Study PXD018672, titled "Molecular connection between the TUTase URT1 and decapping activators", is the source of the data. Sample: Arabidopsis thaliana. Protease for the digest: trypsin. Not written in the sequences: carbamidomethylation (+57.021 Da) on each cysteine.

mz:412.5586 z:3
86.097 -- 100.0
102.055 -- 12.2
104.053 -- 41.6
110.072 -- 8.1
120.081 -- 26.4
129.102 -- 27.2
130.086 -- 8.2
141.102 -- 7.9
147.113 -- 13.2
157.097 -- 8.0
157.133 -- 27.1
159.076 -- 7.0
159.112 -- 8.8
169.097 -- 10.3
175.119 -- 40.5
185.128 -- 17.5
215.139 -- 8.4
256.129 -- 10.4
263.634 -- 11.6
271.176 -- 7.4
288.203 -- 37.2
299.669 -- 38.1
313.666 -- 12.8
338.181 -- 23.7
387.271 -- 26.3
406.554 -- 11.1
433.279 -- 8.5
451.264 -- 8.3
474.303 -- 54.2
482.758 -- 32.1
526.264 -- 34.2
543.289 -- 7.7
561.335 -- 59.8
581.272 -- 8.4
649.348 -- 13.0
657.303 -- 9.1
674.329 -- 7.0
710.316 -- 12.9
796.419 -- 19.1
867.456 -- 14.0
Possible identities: {"LASPAFSEASKK": 0.99}
Modified residues: none
Mass error: -1.4 ppm
Bond coverage: 7 of 11
Observed mass: 1234.654 Da
Fragment assignments: 86.097 (immonium L/I) | 102.055 (immonium E) | 120.081 (immonium F) | 129.102 (y1-18) | 130.086 (y1-17) | 147.113 (y1) | 157.133 (a2) | 185.128 (b2) | 256.129 (internal-ASP) | 406.554 (parent-18^3) | 433.279 (y4) | 482.758 (y9^2) | 649.348 (y6) | 796.419 (y7) | 867.456 (y8)